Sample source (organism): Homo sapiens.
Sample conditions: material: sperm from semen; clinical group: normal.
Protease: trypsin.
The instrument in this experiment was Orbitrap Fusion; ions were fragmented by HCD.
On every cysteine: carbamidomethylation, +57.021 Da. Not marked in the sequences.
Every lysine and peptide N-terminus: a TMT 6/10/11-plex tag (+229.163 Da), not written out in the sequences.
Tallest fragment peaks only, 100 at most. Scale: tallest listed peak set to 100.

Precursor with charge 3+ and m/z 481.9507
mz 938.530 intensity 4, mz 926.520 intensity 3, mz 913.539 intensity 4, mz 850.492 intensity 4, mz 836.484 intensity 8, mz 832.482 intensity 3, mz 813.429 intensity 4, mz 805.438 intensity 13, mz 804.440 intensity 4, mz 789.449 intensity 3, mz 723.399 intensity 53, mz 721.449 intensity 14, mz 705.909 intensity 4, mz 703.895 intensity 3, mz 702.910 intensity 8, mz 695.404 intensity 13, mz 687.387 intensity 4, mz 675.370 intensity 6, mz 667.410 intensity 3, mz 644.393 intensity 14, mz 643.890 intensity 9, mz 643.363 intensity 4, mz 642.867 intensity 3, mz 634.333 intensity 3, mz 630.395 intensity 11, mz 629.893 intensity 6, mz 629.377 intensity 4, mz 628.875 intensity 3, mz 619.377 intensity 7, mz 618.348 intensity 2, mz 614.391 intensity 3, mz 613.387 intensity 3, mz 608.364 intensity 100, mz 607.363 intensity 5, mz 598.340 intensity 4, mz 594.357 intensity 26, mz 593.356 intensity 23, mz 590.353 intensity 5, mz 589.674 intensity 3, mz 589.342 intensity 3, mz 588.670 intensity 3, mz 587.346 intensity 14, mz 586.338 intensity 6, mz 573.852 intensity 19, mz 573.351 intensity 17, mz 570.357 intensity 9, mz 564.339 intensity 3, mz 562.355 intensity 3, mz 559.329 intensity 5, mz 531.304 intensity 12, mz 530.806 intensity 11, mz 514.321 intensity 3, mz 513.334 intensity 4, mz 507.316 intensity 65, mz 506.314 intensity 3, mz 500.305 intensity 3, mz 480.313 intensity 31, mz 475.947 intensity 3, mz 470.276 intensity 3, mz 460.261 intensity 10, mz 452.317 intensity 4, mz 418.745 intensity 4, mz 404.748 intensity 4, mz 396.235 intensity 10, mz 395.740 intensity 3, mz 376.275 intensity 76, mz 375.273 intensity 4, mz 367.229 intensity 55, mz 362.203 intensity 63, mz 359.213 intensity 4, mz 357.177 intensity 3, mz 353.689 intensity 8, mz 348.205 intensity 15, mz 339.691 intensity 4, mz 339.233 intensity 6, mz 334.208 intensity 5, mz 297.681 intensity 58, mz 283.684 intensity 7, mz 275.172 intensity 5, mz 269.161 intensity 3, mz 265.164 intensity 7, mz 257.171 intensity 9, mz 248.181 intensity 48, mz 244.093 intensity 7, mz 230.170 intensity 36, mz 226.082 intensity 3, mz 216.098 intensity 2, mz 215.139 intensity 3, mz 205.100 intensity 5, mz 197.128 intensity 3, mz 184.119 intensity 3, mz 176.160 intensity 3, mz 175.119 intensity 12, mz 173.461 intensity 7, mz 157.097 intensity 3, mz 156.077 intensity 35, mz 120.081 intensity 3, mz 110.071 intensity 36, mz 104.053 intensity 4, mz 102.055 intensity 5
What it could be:
1. HINELTMK	0.99
Modifications: only the fixed ones | Theoretical neutral mass: 1442.8321 Da | Mass error: -1.3 ppm | Matched intensity: 60% | Bond coverage: 7 of 7
Identified fragments:
102.055,imm(E)
104.053,imm(M)
110.071,imm(H)
184.119,b1^2
197.128,internal LT-H2O
215.139,internal LT
216.098,internal NE-CO
226.082,internal NE-H2O
230.170,intact tag
244.093,internal NE
297.681,b3^2
339.233,a1
353.689,b4-NH3^2
357.177,internal INE
362.203,b4^2
367.229,b1
376.275,y1
418.745,b5^2
452.317,a2
460.261,b6-H2O^2
475.947,precursor-H2O^3
480.313,b2
507.316,y2
590.353,y3-H2O
594.357,b3
608.364,y3
695.404,a4
721.449,y4
723.399,b4
832.482,y5-H2O
836.484,b5
850.492,y5